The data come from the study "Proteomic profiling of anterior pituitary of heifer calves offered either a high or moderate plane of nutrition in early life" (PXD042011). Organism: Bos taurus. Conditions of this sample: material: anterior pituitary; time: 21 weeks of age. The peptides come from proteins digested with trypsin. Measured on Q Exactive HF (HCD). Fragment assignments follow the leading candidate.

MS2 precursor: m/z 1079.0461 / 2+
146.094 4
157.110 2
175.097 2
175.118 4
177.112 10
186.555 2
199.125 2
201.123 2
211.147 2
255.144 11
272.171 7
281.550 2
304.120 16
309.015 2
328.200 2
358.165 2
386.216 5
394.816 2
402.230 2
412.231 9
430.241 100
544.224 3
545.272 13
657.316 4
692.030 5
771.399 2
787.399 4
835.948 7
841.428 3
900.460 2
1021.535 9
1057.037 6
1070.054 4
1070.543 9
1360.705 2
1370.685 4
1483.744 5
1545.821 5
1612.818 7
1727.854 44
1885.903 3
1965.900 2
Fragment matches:
y1-H2O	157.11
y1	175.12
a2	201.12
y2-NH3	255.14
y2	272.17
b3	358.17
y4-H2O	412.23
y4	430.24
b5	544.22
y5	545.27
b6	657.32
y7	787.40
y15(2+)	835.95
b8	841.43
y16(2+)	900.46
y18(2+)	1021.54
prec-H2O(2+)	1070.05
prec-NH3(2+)	1070.54
b12	1370.69
y13-NH3	1483.74
b14	1612.82
b15	1727.85
b17	1885.90
Candidate sequences:
#1 DLEEGILALMRELEDGTPR (prob. 99%)
Mods: none
Calculated mass: 2156.0783 Da
Error: -0.3 ppm
Bond coverage: 11 of 18
Order not shown by the fragments: L2-E3, L7-A8, L9-E12, L13-E14, G16-T17